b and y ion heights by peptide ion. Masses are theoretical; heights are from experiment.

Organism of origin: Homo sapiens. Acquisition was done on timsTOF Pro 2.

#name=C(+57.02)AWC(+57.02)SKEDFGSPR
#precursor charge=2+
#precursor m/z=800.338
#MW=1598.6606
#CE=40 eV
232.075 : 72.6 b2
272.172 : 66.3 y2
416.225 : 71.6 y4
418.154 : 100.0 b3
563.294 : 95.8 y5
578.185 : 82.1 b4
678.321 : 90.5 y6
793.312 : 65.3 b6
807.363 : 54.7 y7
922.355 : 9.5 b7
935.458 : 45.3 y8
1022.490 : 89.5 y9
1037.381 : 81.1 b8
1182.521 : 53.7 y10
1328.503 : 65.3 b11
1368.600 : 54.7 y11
$$$$

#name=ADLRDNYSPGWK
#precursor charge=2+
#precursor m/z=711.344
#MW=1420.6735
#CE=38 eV
333.192 : 33.3 y2
390.214 : 76.5 y3
487.266 : 51.1 y4
571.283 : 40.9 b5
574.298 : 64.9 y5
737.362 : 5.8 y6
848.390 : 50.7 b7
851.405 : 12.0 y7
935.422 : 100.0 b8
966.432 : 32.4 y8
1089.496 : 52.0 b10
1275.575 : 27.6 b11
$$$$

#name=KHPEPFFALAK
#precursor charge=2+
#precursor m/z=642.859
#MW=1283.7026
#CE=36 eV
266.161 : 40.4 b2
331.234 : 46.0 y3
402.271 : 31.9 y4
696.408 : 23.5 y6
793.461 : 45.5 y7
922.503 : 33.8 y8
1019.556 : 100.0 y9
1067.567 : 47.4 b9
1138.604 : 30.5 b10
$$$$

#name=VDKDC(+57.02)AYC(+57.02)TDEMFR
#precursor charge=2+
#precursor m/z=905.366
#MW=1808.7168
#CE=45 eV
322.187 : 82.1 y2
343.198 : 93.7 b3
453.228 : 61.0 y3
458.225 : 94.7 b4
582.270 : 10.5 y4
618.255 : 100.0 b5
689.292 : 37.9 b6
697.297 : 62.1 y5
798.345 : 64.2 y6
852.356 : 70.5 b7
958.376 : 95.8 y7
1113.434 : 11.6 b9
1121.439 : 20.0 y8
1192.476 : 95.8 y9
1228.461 : 10.5 b10
1352.507 : 60.0 y10
1467.534 : 53.7 y11
$$$$

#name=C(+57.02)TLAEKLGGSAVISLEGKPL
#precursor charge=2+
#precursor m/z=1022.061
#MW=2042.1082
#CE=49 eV
375.170 : 66.7 b3
414.271 : 44.7 y4
446.207 : 100.0 b4
543.314 : 71.0 y5
575.249 : 57.9 b5
656.398 : 30.7 y6
703.344 : 57.0 b6
743.430 : 68.4 y7
816.428 : 57.0 b7
856.514 : 39.5 y8
873.450 : 47.4 b8
955.582 : 42.1 y9
1017.503 : 63.1 b10
1187.609 : 33.3 b12
1227.694 : 25.4 y13
1300.693 : 93.8 b13
1340.778 : 37.7 y14
1387.725 : 71.0 b14
1468.873 : 64.9 y15
1686.873 : 32.4 b17
$$$$

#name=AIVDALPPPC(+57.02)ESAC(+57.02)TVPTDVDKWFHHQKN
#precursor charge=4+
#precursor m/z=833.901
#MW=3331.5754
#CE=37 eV
284.197 : 39.4 b3
389.214 : 16.5 y3
399.224 : 16.7 b4
470.261 : 100.0 b5
526.273 : 14.9 y4
583.345 : 64.0 b6
620.305 : 24.0 y9(2+)
663.332 : 14.6 y5
669.839 : 18.0 y10(2+)
680.398 : 24.0 b7
777.451 : 17.2 b8
810.401 : 13.8 y6
826.402 : 20.1 y13(2+)
874.503 : 13.6 b9
875.937 : 28.5 y14(2+)
926.460 : 29.5 y15(2+)
1006.476 : 34.2 y16(2+)
1034.534 : 11.0 b10
1041.994 : 36.5 y17(2+)
1085.510 : 21.9 y18(2+)
1150.032 : 29.2 y19(2+)
1163.577 : 15.7 b11
1230.047 : 15.7 y20(2+)
1250.609 : 8.4 b12
1278.573 : 19.3 y21(2+)
1321.646 : 17.0 b13
1327.100 : 11.2 y22(2+)
1375.626 : 16.7 y23(2+)
1582.724 : 9.7 b15
1681.792 : 4.7 b16
$$$$

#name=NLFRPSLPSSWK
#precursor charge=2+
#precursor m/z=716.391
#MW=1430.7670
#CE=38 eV
604.309 : 28.7 y5
715.389 : 21.1 b6
717.393 : 100.0 y6
828.473 : 22.9 b7
901.478 : 19.6 y8
1012.557 : 17.8 b9
1099.589 : 44.7 b10
$$$$

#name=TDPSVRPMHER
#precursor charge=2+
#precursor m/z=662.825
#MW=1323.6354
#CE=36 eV
500.235 : 100.0 b5
656.336 : 80.2 b6
669.314 : 92.3 y5
884.429 : 69.2 b8
1021.488 : 47.2 b9
$$$$

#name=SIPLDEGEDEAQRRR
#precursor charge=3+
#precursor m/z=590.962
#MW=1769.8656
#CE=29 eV
408.233 : 42.8 y6(2+)
465.747 : 18.7 y7(2+)
487.321 : 12.3 y3
558.779 : 29.4 y9(2+)
623.300 : 15.9 y10(2+)
680.814 : 32.2 y11(2+)
737.356 : 36.5 y12(2+)
785.882 : 100.0 y13(2+)
815.459 : 29.4 y6
$$$$

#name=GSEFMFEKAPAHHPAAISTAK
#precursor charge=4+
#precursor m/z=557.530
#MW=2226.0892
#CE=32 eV
319.198 : 33.9 y3
379.724 : 34.7 y8(2+)
406.230 : 42.6 y4
448.253 : 50.0 y9(2+)
516.783 : 49.6 y10(2+)
519.314 : 49.6 y5
590.351 : 42.6 y6
600.828 : 21.9 y12(2+)
636.346 : 51.2 y13(2+)
661.388 : 9.1 y7
758.441 : 100.0 y8
764.915 : 25.6 y15(2+)
838.449 : 64.9 y16(2+)
895.500 : 44.2 y9
903.970 : 32.2 y17(2+)
1027.455 : 8.3 b9
1032.558 : 17.8 y10
1103.596 : 9.1 y11
1200.648 : 22.3 y12
$$$$

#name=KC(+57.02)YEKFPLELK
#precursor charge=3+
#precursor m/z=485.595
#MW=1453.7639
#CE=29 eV
373.726 : 74.1 y6(2+)
437.773 : 81.5 y7(2+)
477.231 : 9.3 b7(2+)
502.324 : 62.1 y4
581.239 : 60.2 b4
583.826 : 100.0 y9(2+)
599.376 : 69.4 y5
709.334 : 48.1 b5
746.445 : 43.5 y6
856.402 : 58.3 b6
874.540 : 41.7 y7
$$$$

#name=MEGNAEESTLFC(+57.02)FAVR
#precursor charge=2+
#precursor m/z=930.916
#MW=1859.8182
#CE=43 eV
261.090 : 25.2 b2
274.187 : 82.1 y2
318.112 : 64.9 b3
345.224 : 49.7 y3
432.155 : 29.2 b4
492.293 : 41.7 y4
503.192 : 54.3 b5
632.234 : 52.3 b6
652.324 : 100.0 y5
761.277 : 70.2 b7
799.392 : 76.2 y6
848.309 : 45.7 b8
912.476 : 48.3 y7
949.357 : 49.0 b9
1013.524 : 40.4 y8
1062.441 : 32.4 b10
1100.556 : 88.7 y9
1209.509 : 27.8 b11
1229.598 : 39.1 y10
1358.641 : 32.4 y11
1429.678 : 52.3 y12
$$$$